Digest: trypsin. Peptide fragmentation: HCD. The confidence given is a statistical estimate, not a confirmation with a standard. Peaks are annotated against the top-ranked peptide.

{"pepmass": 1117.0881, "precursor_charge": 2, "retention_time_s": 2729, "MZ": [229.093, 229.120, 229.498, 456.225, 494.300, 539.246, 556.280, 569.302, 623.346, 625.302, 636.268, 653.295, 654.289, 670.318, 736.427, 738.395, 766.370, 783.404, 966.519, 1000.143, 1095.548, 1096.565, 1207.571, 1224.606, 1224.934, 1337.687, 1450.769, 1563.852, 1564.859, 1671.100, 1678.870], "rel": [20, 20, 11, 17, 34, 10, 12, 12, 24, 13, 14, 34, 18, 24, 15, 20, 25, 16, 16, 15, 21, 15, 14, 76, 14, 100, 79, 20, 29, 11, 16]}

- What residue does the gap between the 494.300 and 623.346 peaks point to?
  With a residue mass of 129.043, glutamate (E) matches the gap of 129.046.

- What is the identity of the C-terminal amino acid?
  Lysine, i.e. K.

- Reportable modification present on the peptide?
  No.

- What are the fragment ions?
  {"229.093": "internal NN", "229.120": "b2+", "456.225": "internal NNNL", "494.300": "y4+", "539.246": "b5-NH3+", "556.280": "b5+", "623.346": "y5+", "653.295": "b6-NH3+", "670.318": "b6+", "736.427": "y6+", "766.370": "b7-NH3+", "783.404": "b7+", "966.519": "y8+", "1207.571": "y10-NH3+", "1224.606": "y10+", "1337.687": "y11+", "1450.769": "y12+", "1563.852": "y13+", "1564.859": "y13+ iso1"}

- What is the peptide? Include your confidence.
  IDVNNNLIIEETEIESFLK
Estimated confidence: confident, 99%

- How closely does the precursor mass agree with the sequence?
  Taking 1117.0835 as the calculated m/z, the error equals +4.1 ppm.

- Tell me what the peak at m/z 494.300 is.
  m/z 494.300, ion y4+, the last 4 residues (SFLK), charge 1+.